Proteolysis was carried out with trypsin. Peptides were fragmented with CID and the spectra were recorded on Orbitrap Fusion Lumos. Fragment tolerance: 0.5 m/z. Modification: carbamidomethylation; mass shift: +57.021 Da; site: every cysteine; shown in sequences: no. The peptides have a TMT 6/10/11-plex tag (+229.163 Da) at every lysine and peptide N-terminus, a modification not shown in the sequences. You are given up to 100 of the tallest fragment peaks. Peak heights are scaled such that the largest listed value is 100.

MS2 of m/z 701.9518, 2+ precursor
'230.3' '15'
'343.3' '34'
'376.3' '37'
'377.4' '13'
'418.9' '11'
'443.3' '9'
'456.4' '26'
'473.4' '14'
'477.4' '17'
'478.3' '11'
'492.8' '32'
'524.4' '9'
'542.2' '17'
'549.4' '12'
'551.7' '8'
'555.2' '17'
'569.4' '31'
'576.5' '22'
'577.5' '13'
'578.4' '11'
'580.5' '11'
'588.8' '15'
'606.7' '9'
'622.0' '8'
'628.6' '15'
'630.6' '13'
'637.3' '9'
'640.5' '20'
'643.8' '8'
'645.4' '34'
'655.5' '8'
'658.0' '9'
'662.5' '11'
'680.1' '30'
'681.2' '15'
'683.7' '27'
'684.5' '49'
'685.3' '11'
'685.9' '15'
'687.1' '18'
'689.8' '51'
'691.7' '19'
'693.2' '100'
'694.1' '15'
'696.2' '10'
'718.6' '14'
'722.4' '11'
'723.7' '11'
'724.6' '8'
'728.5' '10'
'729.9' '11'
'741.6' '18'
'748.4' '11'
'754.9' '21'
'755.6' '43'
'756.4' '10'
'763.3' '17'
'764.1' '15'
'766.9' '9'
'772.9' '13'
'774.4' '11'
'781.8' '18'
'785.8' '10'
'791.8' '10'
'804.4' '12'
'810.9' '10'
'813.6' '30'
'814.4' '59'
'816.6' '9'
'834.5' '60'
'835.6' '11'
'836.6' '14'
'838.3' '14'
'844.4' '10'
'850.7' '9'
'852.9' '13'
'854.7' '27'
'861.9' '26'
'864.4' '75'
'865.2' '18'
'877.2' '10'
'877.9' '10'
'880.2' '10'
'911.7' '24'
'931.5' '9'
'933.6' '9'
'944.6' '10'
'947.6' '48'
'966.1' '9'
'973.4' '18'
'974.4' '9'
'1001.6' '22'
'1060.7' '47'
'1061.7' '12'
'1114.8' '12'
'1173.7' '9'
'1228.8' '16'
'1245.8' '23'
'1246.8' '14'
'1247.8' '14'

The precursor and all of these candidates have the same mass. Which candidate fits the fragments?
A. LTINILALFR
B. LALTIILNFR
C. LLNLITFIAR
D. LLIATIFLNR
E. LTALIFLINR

D, peptide LLIATIFLNR.

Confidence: 0.99
Assigned peaks:
549.4 → y4
662.5 → y5
834.5 → y7
947.6 → y8
1060.7 → y9
343.3 → b1
456.4 → b2
569.4 → b3
640.5 → b4
741.6 → b5
854.7 → b6
1001.6 → b7
1114.8 → b8
1228.8 → b9
645.4 → y5-NH3
836.6 → b6-H2O
693.2 → parent-H2O²⁺
835.6 → y7 iso1
1061.7 → y9 iso1